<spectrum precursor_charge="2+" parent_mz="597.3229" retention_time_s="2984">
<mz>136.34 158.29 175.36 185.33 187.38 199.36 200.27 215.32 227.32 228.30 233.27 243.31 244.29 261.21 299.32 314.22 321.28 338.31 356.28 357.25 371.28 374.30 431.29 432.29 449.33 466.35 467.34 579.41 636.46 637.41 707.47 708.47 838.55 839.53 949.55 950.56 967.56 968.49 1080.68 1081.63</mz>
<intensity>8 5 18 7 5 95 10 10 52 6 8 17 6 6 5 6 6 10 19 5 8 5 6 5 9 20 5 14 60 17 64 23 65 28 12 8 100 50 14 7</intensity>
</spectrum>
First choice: LLEMAGIQYR 99%
PTMs: none; Formula: C53H88N14O15S; Theoretical neutral mass: 1192.6274 Da; Error: +3.2 ppm; Cleavages seen: 8 of 9; Protein match: DoxX (Tb04.1H19.1060, Q584D4); Position in protein: 45-54; Neutral mass: 1192.631 Da; Residues whose order the peaks leave open: Q8-Y9
Peaks accounted for:
- 967.56: y8
- 199.36: a2
- 838.55: y7
- 707.47: y6
- 636.46: y5
- 227.32: b2
- 968.49: y8 isotope
- 708.47: y6 isotope
- 466.35: y3
- 356.28: b3
- 175.36: y1
- 637.41: y5 isotope
- 579.41: y4
- 1080.68: y9
- 949.55: y8-H2O
- 338.31: y2 or b3-H2O
- 449.33: y3-NH3
- 136.34: Imm-Y
- 1081.63: y9 isotope
- 321.28: y2-NH3
- 158.29: y1-NH3
- 467.34: y3 isotope
- 357.25: b3 isotope

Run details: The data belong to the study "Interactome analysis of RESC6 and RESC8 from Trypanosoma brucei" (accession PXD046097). This sample is of Trypanosoma brucei origin. The sample: strain: procyclic form 29-13; material: mitochondrial extract; extract: streptavidin pulldown of biotinylated proteins; genotype: RESC8-TurboID, RESC14 RNAi. Proteins were subjected to digestion with trypsin. Instrument: Orbitrap Fusion Lumos (fragmentation by HCD). Fragments were measured at unit resolution, so match them within 0.5 m/z.